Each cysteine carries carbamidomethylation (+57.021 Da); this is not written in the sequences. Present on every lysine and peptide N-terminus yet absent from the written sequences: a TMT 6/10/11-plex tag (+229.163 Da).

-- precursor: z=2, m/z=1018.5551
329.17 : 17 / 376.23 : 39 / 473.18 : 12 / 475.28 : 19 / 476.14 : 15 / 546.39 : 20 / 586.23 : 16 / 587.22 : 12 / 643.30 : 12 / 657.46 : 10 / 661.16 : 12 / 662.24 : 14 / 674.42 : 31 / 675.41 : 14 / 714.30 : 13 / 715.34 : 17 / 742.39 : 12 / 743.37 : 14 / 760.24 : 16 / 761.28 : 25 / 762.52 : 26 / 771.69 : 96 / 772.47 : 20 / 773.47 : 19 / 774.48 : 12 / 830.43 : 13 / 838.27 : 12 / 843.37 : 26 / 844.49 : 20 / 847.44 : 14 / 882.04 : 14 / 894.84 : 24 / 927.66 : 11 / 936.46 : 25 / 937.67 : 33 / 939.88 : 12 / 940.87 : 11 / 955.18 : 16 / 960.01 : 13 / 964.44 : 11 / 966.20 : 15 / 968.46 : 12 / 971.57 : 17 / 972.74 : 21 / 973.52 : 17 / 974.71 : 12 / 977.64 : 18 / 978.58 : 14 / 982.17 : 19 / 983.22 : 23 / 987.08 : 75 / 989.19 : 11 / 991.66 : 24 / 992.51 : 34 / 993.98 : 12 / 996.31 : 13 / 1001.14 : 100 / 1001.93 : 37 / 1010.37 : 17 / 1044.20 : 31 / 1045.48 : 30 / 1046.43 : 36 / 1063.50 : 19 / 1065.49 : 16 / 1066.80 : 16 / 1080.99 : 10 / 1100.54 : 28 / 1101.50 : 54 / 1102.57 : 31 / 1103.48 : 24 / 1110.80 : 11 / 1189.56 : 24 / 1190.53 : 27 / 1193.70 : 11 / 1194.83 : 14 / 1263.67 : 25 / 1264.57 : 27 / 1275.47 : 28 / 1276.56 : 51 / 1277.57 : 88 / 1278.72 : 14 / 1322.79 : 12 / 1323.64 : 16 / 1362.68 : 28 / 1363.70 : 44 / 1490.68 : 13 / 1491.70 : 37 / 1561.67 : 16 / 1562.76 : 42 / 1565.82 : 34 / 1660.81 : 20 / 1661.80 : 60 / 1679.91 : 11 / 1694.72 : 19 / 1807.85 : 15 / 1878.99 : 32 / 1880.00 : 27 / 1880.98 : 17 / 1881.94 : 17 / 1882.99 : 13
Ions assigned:
| m/z | ion |
|---|---|
| 376.23 | y1 |
| 475.28 | y2 |
| 546.39 | y3 |
| 674.42 | y4 |
| 936.46 | y6 |
| 1065.49 | y7 |
| 1193.70 | y8 |
| 1322.79 | y9 |
| 847.44 | y12^2 |
| 586.23 | b3 |
| 714.30 | b4 |
| 843.37 | b5 |
| 971.57 | b6 |
| 1100.54 | b7 |
| 1263.67 | b8 |
| 1362.68 | b9 |
| 1490.68 | b10 |
| 1561.67 | b11 |
| 1660.81 | b12 |
| 657.46 | y4-NH3 |
| 675.41 | y4 M+1 |
Ranking:
#1 LENQEQEYVQAVK | firm, 99%
Chemical formula: C84[13C]8H148N20[15N]2O29; Theoretical neutral mass: 2035.0992 Da; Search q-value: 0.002; From protein: Annexin A1 (Anxa1, P10107); Location: 14-26; Taxon: Mus musculus; Termini: one end was not made by the enzyme; Residues whose order the peaks leave open: E2-N3

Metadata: This sample is of Mus musculus origin. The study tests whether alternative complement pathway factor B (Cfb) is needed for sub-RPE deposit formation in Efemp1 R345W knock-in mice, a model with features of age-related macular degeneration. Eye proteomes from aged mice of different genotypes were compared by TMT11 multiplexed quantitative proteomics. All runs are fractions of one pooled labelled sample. Protein cleavage by trypsin. Instrument: Orbitrap Fusion Lumos; fragmentation: CID. Fragment masses are of low resolution, good to about 0.5 m/z.